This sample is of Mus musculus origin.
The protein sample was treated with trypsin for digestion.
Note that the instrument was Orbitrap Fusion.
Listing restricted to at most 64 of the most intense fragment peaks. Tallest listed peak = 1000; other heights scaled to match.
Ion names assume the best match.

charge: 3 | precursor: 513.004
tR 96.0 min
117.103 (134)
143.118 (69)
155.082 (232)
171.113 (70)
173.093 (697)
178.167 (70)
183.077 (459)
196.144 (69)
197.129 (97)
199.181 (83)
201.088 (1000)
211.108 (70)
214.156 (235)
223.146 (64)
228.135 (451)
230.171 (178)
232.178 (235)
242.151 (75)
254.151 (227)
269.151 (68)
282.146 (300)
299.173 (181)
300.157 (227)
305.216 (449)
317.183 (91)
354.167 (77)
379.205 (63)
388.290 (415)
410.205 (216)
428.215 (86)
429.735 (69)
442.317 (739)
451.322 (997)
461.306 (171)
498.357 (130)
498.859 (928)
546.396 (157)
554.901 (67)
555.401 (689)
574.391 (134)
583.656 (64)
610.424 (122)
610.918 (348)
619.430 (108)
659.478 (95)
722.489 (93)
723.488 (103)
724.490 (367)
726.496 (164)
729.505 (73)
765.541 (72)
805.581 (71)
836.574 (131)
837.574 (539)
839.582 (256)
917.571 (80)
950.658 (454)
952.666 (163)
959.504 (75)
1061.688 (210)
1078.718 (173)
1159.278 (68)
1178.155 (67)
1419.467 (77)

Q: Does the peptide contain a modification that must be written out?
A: Yes (a TMTpro tag on K7 and a TMTpro tag on K8).

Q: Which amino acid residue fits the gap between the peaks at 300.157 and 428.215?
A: For a gap of 128.058, the match is glutamine (Q), with residue mass 128.059.

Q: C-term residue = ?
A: The residue is lysine (K).

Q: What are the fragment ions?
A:
* 451.32 = y1
* 442.32 = y2^2
* 498.86 = y3^2
* 555.40 = y4^2
* 619.43 = y5^2
* 201.09 = b2
* 300.16 = b3
* 428.22 = b4
* 610.92 = y5-NH3^2
* 183.08 = b2-H2O
* 282.15 = b3-H2O
* 410.21 = b4-H2O
* 173.09 = a2
* 143.12 = int. AV-CO
* 171.11 = int. AV
* 214.16 = int. QL-CO
* 228.14 = int. VQ
* 242.15 = int. QL
* 299.17 = int. AVQ
* 546.40 = int. LK(tmtpro)
* 659.48 = int. LLK(tmtpro)
* 305.22 = intact tag

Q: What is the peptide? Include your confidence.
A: EAVQLLK(tmtpro)K(tmtpro)
Estimated probability: 99%

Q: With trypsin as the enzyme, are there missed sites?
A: Cleavage did not occur after K7; the total is 1.

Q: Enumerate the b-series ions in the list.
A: b2, b3 and b4.

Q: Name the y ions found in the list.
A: y1, y2, y3, y4 and y5.

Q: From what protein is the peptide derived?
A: Large ribosomal subunit protein uL4 (Rpl4, Q9D8E6), residues 166 to 173.